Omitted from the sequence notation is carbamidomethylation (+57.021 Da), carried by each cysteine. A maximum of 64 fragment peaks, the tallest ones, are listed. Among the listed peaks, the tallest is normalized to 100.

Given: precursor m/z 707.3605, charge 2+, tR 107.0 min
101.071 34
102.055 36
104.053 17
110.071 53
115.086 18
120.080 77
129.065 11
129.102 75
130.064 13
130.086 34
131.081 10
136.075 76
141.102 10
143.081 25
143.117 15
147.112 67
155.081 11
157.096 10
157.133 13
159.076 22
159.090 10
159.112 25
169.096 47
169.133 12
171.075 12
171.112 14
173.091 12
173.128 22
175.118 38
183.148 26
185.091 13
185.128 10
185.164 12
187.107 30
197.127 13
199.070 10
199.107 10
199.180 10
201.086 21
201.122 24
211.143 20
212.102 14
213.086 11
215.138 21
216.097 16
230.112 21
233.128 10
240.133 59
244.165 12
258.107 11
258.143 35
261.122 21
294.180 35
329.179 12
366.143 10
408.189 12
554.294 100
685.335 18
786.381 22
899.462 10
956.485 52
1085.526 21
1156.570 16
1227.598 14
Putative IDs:
#1 VSAAEGLTMPYFK - 0.99
Molecular formula: C65H100N14O19S; Monoisotopic mass: 1412.7010 Da; Explained intensity: 72%; Backbone bonds with an ion: 10 of 12; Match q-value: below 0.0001; Source protein: mitogen-activated protein kinase (MAPK12, A0A671TJN3); Protein positions: 329-341; Protein's organism: Sparus aurata; Measured neutral mass: 1412.706 Da; Residues the ladder does not order: V1-S2, P10-Y11
Peak annotations:
immonium E: 102.055
immonium M: 104.053
int. AA-CO: 115.086
immonium F: 120.080
y1-H2O: 129.102
y1-NH3: 130.086
int. SA-CO: 131.081
immonium Y: 136.075
int. AA: 143.081
int. GL-CO: 143.117
y1: 147.112
int. SA: 159.076
a2: 159.112
b2-H2O: 169.096
int. GL: 171.112
int. AE-CO: 173.091
b2: 187.107
int. LT-H2O: 197.127
int. AE: 201.086
int. SAA-H2O: 212.102
int. LT: 215.138
int. SAA: 230.112
int. PY-CO: 233.128
b3-H2O: 240.133
int. AEG: 258.107
b3: 258.143
int. PY: 261.122
y2: 294.180
b4: 329.179
int. PYF: 408.189
y4: 554.294
y5: 685.335
y6: 786.381
y7: 899.462
y8: 956.485
y9: 1085.526
y10: 1156.570
y11: 1227.598

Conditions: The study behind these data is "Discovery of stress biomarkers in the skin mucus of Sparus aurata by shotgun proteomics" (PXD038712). This one is from Sparus aurata. Conditions of this sample: material: skin mucus; treatment: hypoxia. Digestion of the proteins employed trypsin. The instrument was Q Exactive.